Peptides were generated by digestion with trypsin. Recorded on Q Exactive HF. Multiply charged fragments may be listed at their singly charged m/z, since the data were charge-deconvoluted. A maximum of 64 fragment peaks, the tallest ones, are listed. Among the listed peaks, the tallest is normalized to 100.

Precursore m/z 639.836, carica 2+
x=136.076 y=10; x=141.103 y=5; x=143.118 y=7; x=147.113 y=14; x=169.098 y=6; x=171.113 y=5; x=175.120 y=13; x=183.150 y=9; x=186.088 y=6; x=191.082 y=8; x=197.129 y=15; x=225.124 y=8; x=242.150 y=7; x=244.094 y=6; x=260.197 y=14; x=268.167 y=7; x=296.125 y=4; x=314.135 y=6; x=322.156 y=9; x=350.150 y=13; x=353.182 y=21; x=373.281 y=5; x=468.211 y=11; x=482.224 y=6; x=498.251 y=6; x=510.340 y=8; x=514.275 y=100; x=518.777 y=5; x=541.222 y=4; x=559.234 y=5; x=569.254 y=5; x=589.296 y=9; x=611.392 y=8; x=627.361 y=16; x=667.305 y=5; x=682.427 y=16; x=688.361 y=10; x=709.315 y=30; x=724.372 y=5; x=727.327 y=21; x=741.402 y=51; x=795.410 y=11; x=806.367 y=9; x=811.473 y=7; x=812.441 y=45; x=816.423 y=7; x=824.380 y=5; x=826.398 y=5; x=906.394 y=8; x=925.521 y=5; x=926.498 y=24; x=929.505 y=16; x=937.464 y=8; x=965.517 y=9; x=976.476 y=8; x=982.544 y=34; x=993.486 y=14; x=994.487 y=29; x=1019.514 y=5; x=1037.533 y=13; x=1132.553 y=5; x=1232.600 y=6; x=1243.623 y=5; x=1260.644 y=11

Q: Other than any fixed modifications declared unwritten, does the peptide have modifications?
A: Yes, it has cyclisation to pyroglutamate on the N-terminus.

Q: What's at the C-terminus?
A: Lysine, i.e. K.

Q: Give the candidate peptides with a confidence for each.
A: [Gln->pyro-Glu]-QLQDEATHILK (prob. 0.99)

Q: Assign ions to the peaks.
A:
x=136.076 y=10 [?]; x=141.103 y=5 [?]; x=143.118 y=7 [?]; x=147.113 y=14 [y1]; x=169.098 y=6 [?]; x=171.113 y=5 [?]; x=175.120 y=13 [?]; x=183.150 y=9 [?]; x=186.088 y=6 [?]; x=191.082 y=8 [?]; x=197.129 y=15 [a2]; x=225.124 y=8 [b2]; x=242.150 y=7 [?]; x=244.094 y=6 [?]; x=260.197 y=14 [y2]; x=268.167 y=7 [?]; x=296.125 y=4 [?]; x=314.135 y=6 [?]; x=322.156 y=9 [?]; x=350.150 y=13 [?]; x=353.182 y=21 [b3]; x=373.281 y=5 [y3]; x=468.211 y=11 [b4]; x=482.224 y=6 [?]; x=498.251 y=6 [?]; x=510.340 y=8 [y4]; x=514.275 y=100 [?]; x=518.777 y=5 [y9-18^2+]; x=541.222 y=4 [?]; x=559.234 y=5 [?]; x=569.254 y=5 [?]; x=589.296 y=9 [?]; x=611.392 y=8 [y5]; x=627.361 y=16 [?]; x=667.305 y=5 [?]; x=682.427 y=16 [y6]; x=688.361 y=10 [?]; x=709.315 y=30 [?]; x=724.372 y=5 [?]; x=727.327 y=21 [?]; x=741.402 y=51 [?]; x=795.410 y=11 [?]; x=806.367 y=9 [?]; x=811.473 y=7 [y7]; x=812.441 y=45 [?]; x=816.423 y=7 [?]; x=824.380 y=5 [?]; x=826.398 y=5 [?]; x=906.394 y=8 [b8]; x=925.521 y=5 [?]; x=926.498 y=24 [y8]; x=929.505 y=16 [?]; x=937.464 y=8 [?]; x=965.517 y=9 [?]; x=976.476 y=8 [?]; x=982.544 y=34 [?]; x=993.486 y=14 [?]; x=994.487 y=29 [?]; x=1019.514 y=5 [?]; x=1037.533 y=13 [y9-17]; x=1132.553 y=5 [b10]; x=1232.600 y=6 [?]; x=1243.623 y=5 [?]; x=1260.644 y=11 [?]

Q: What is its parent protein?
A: K Homology domain-containing protein (SMACR_06322, A0A8S9A2Y0), residues 768 to 778.